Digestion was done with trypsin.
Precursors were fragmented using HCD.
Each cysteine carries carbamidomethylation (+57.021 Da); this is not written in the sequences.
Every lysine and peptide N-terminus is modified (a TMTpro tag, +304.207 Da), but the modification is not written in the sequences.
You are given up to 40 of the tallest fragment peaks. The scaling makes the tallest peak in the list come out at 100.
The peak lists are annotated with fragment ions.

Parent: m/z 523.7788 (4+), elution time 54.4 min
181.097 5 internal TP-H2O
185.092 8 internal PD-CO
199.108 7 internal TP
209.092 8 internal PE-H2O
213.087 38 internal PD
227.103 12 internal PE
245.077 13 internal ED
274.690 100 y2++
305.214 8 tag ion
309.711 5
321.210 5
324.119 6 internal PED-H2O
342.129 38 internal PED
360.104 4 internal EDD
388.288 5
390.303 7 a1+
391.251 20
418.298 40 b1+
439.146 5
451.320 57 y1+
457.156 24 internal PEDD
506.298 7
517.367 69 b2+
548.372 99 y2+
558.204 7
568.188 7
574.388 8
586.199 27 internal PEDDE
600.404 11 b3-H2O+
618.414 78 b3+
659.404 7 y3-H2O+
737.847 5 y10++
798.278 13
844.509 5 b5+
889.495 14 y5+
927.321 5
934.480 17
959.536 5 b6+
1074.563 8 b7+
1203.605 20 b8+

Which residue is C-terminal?
Lysine, symbol K.

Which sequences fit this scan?
LVTPEDDEPDEPK, confident, 99%